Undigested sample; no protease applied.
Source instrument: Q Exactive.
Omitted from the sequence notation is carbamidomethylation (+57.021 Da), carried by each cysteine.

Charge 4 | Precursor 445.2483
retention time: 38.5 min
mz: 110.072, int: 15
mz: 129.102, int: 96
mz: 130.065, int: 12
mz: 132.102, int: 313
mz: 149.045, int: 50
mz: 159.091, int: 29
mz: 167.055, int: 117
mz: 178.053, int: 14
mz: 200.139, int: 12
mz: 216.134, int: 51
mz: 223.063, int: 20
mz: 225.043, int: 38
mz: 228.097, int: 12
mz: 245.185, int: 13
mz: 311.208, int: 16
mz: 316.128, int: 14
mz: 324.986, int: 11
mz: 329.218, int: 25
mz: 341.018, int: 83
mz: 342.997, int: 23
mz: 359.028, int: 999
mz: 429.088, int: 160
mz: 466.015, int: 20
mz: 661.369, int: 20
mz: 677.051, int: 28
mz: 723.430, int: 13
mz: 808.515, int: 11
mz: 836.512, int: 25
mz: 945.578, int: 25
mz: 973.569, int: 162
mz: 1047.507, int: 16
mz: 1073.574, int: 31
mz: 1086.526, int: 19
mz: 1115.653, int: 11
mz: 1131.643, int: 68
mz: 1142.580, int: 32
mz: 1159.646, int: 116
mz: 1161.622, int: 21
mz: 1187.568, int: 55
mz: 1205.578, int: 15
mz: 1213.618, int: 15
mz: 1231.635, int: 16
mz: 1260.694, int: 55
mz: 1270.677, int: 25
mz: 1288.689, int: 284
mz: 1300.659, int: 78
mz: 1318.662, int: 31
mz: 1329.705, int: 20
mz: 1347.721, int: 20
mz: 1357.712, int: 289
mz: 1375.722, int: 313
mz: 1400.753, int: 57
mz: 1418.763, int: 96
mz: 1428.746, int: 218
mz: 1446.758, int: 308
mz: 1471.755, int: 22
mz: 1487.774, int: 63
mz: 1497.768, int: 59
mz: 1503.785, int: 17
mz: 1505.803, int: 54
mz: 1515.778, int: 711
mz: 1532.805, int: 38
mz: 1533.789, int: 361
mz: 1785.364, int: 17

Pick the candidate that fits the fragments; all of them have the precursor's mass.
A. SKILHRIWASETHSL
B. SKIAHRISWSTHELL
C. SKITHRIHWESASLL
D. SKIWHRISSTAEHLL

(C)

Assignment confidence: confident, 99%
Labelled peaks: 110.072 is imm H, 132.102 is y1+, 159.091 is imm W, 216.134 is b2+, 245.185 is y2+, 311.208 is b3-H2O+, 316.128 is int WE, 329.218 is b3+, 723.430 is b6+, 808.515 is a7+, 836.512 is b7+, 945.578 is a8+, 973.569 is b8+, 1159.646 is b9+, 1260.694 is a10+, 1270.677 is b10-H2O+, 1288.689 is b10+, 1347.721 is a11+, 1357.712 is b11-H2O+, 1375.722 is b11+, 1418.763 is a12+, 1428.746 is b12-H2O+, 1446.758 is b12+, 1505.803 is a13+, 1515.778 is b13-H2O+, 1533.789 is b13+